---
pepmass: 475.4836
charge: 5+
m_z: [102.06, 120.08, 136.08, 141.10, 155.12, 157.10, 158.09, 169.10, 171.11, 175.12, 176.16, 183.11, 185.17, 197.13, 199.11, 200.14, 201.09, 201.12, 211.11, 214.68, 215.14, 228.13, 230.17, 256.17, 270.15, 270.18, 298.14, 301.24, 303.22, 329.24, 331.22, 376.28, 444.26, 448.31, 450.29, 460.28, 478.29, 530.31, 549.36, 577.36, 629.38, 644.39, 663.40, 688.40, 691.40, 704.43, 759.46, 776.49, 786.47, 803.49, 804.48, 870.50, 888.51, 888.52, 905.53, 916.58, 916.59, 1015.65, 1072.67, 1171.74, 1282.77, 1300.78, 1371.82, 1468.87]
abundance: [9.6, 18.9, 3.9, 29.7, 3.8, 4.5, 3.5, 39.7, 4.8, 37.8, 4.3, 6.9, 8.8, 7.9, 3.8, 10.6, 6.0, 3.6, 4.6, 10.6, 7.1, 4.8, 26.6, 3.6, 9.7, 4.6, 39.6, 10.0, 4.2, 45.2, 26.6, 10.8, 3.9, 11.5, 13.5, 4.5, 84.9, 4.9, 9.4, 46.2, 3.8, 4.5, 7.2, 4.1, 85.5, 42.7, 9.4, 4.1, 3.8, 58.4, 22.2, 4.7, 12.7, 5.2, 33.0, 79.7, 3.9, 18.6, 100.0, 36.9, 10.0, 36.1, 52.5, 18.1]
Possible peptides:
  [TMT6plex]-TFVNITPAEVGVLVGK[TMT6plex]DR	very high
Mods: a TMT 6/10/11-plex tag on the N-terminus and a TMT 6/10/11-plex tag on K16 | Formula: C102[13C]8H183N25[15N]2O30 | Matched intensity: 87% | Protein: Profilin-1 (PFN1, P07737) | Position in protein: 39-56 | Protein's organism: Homo sapiens | Residues whose order the peaks leave open: G15-D17
Annotated peaks:
  102.06 E immonium
  120.08 F immonium
  141.10 int PA-CO
  157.10 int VG
  158.09 y1-NH3+
  169.10 int PA
  171.11 int TP-CO
  175.12 y1+
  197.13 int IT-H2O
  199.11 int TP
  200.14 int NI-CO
  201.09 int AE
  215.14 int IT
  228.13 int NI
  230.17 whole tag
  256.17 int VGV
  270.15 int TPA
  270.18 int GVL
  298.14 int PAE
  303.22 a1+
  331.22 b1+
  450.29 a2+
  460.28 b2-H2O+
  478.29 b2+
  530.31 int GK[TMT6plex]D
  549.36 a3+
  577.36 b3+
  629.38 int VGK[TMT6plex]D
  663.40 a4+
  691.40 b4+
  704.43 y4+
  776.49 a5+
  786.47 b5-H2O+
  803.49 y5+
  804.48 b5+
  888.51 b6-NH3+
  905.53 b6+
  916.58 y6+
  1015.65 y7+
  1072.67 y8+
  1171.74 y9+
  1282.77 y10-H2O+
  1300.78 y10+
  1371.82 y11+
  1468.87 y12+

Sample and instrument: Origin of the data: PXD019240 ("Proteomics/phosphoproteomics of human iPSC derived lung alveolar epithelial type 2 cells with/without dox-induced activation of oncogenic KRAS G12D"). The sample comes from Homo sapiens. Recorded for this sample: strain: iPSC line with NKX2-1 GFP and SFTPC tdTomato reporters; material: iPSC-derived alveolar epithelial type 2 cells; genotype: doxycycline-inducible KRAS G12D in AAVS1; extract: whole proteome; tmt mix: doxycycline vs vehicle. Protein cleavage by trypsin. The mass spectrometer was Q Exactive HF-X. The software merged each recognised isotope cluster into one peak at charge 1.